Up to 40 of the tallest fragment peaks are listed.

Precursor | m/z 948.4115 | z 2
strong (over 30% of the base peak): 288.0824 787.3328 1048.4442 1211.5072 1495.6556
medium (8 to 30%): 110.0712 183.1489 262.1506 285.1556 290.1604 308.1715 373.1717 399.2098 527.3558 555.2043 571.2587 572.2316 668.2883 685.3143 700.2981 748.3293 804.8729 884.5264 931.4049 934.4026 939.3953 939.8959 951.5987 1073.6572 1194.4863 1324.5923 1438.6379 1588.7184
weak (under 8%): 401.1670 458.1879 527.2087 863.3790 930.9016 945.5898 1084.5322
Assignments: 110.0712 = imm(H), 262.1506 = y2, 285.1556 = internal-IGN, 288.0824 = b3, 373.1717 = a4, 399.2098 = y3, 401.1670 = b4, 458.1879 = b5, 555.2043 = b6-17, 571.2587 = y5, 572.2316 = b6, 668.2883 = b7-17, 685.3143 = b7, 700.2981 = y6, 748.3293 = y13^2, 787.3328 = y7, 804.8729 = y14^2, 934.4026 = y8, 939.8959 = precursor-17^2, 1048.4442 = y9, 1194.4863 = y10-17, 1211.5072 = y10, 1324.5923 = y11, 1438.6379 = y12, 1495.6556 = y13
Putative peptide: DGDIGNIYNFSEGDHSR
Certainty: 0.99
Molecular formula: C79H114N24O31
Mass error: +0.1 ppm
Explained intensity: 78%
Bond coverage: 12 of 16

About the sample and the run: Protein cleavage by trypsin. Run on Orbitrap Exploris 480, fragmented with HCD.